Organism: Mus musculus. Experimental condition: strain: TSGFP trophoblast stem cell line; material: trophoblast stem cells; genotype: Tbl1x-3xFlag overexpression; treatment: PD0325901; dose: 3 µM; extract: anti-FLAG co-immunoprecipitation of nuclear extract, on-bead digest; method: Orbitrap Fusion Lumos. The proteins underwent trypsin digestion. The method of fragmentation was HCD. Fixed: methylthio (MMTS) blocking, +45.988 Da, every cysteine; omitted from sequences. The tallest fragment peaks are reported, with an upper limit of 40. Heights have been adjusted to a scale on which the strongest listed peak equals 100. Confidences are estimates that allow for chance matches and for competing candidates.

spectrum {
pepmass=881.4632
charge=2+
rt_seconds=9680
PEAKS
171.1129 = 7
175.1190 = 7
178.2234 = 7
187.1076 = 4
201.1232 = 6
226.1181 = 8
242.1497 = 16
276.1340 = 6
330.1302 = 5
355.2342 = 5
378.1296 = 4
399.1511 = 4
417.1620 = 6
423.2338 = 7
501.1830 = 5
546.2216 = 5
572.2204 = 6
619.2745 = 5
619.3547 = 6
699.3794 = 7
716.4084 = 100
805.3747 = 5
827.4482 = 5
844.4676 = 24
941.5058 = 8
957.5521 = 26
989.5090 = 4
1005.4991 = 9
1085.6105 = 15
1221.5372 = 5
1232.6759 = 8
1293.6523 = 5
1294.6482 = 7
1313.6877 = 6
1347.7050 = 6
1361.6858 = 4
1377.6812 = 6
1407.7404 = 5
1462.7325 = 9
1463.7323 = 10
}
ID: LSVDDFQLQPPVTFR, secure, 99%
Modified residues: none; Precursor error: +1.2 ppm; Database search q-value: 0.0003; Protein's organism: Mus musculus; Neutral mass: 1760.912 Da; Stretches of unproven order: L1-S2, P11-V12, T13-F14
Annotation: 175.1190 y1; 187.1076 internal SV; 201.1232 b2; 226.1181 internal QP; 242.1497 internal QL; 276.1340 internal FQ; 330.1302 internal VDD; 378.1296 internal DDF; 417.1620 internal SVDD; 423.2338 y3; 619.3547 y5; 699.3794 y6-NH3; 716.4084 y6; 805.3747 b7; 827.4482 y7-NH3; 844.4676 y7; 957.5521 y8; 1085.6105 y9; 1232.6759 y10; 1347.7050 y11; 1462.7325 y12; 1463.7323 y12 M+1